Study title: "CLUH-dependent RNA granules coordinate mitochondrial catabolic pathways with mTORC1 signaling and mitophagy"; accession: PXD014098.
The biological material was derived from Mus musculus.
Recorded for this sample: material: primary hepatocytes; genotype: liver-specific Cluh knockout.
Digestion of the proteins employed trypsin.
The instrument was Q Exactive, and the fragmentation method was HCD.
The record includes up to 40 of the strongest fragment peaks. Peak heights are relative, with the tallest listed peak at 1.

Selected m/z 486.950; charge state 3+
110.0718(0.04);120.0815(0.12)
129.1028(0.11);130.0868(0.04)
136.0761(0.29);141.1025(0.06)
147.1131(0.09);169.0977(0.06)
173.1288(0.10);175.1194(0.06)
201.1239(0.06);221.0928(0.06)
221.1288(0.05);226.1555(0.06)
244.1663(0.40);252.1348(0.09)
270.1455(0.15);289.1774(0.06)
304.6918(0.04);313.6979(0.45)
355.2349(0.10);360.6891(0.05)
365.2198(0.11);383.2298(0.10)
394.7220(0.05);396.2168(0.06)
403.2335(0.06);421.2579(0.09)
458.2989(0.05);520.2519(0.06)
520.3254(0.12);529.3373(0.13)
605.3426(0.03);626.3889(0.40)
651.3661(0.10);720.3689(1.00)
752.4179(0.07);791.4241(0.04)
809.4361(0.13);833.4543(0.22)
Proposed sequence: SLRTFDLPATIPK (99%)
Modified residues: none
Formula: C67H111N17O19
Explained intensity: 73%
Backbone bonds with an ion: 8 of 12
Protein: Intercellular adhesion molecule 1 (Icam1, P13597)
Residues: 210-222
Taxon: Mus musculus
Neutral mass: 1457.828 Da
Annotated peaks:
110.0718(0.04) <unknown>;120.0815(0.12) <immonium F>
129.1028(0.11) <y1-H2O+>;130.0868(0.04) <y1-NH3+>
136.0761(0.29) <unknown>;141.1025(0.06) <int PA-CO>
147.1131(0.09) <y1+>;169.0977(0.06) <int PA>
173.1288(0.10) <a2+>;175.1194(0.06) <unknown>
201.1239(0.06) <b2+>;221.0928(0.06) <unknown>
221.1288(0.05) <b4-NH3++>;226.1555(0.06) <y2-H2O+>
244.1663(0.40) <y2+>;252.1348(0.09) <int PAT-H2O>
270.1455(0.15) <int PAT>;289.1774(0.06) <unknown>
304.6918(0.04) <y6-H2O++>;313.6979(0.45) <y6++>
355.2349(0.10) <unknown>;360.6891(0.05) <b6++>
365.2198(0.11) <unknown>;383.2298(0.10) <int LPAT>
394.7220(0.05) <unknown>;396.2168(0.06) <unknown>
403.2335(0.06) <unknown>;421.2579(0.09) <unknown>
458.2989(0.05) <y4+>;520.2519(0.06) <int RTFD>
520.3254(0.12) <unknown>;529.3373(0.13) <y5+>
605.3426(0.03) <b5+>;626.3889(0.40) <y6+>
651.3661(0.10) <unknown>;720.3689(1.00) <b6+>
752.4179(0.07) <unknown>;791.4241(0.04) <unknown>
809.4361(0.13) <unknown>;833.4543(0.22) <b7+>